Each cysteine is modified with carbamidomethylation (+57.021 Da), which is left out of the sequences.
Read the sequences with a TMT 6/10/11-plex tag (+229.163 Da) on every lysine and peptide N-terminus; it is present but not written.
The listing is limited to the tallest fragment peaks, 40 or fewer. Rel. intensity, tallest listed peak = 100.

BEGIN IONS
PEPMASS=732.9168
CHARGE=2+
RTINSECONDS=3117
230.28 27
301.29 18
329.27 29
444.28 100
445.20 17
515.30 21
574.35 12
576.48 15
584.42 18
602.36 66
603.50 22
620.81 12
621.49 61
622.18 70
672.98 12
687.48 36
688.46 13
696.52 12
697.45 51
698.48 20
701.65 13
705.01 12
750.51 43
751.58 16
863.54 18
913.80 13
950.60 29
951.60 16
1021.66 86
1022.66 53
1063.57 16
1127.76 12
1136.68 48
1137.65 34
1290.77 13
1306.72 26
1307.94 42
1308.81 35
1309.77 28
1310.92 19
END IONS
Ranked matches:
  VDASLPTTLYR - 99%
Mods: only the fixed ones
Error: +0.2 ppm
Cleavages seen: 7 of 10
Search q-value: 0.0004
Order taken from the database: P6-L9
Fragment matches: {"301.29": "a1", "329.27": "b1", "444.28": "b2", "445.20": "b2 M+1", "515.30": "b3", "574.35": "a4", "584.42": "b4-H2O", "602.36": "b4", "603.50": "b4 M+1", "697.45": "b5-H2O", "698.48": "b5-H2O M+1", "750.51": "y6", "751.58": "y6 M+1", "863.54": "y7", "950.60": "y8", "951.60": "y8 M+1", "1021.66": "y9", "1022.66": "y9 M+1", "1127.76": "b9", "1136.68": "y10", "1137.65": "y10 M+1", "1290.77": "b10"}

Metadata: The specimen is from Pelagomonas calceolata. Experimental condition: strain: CCMP1756; material: cells; medium: Aquil synthetic seawater; mixed conditions: iron replete, deplete and resupply at high and low light, day and night, plus pooled reference; fraction: 9. Proteins were cut into peptides with trypsin. Run on LTQ Orbitrap Velos, fragmented with CID. Expect fragment mass errors of up to 0.5 m/z.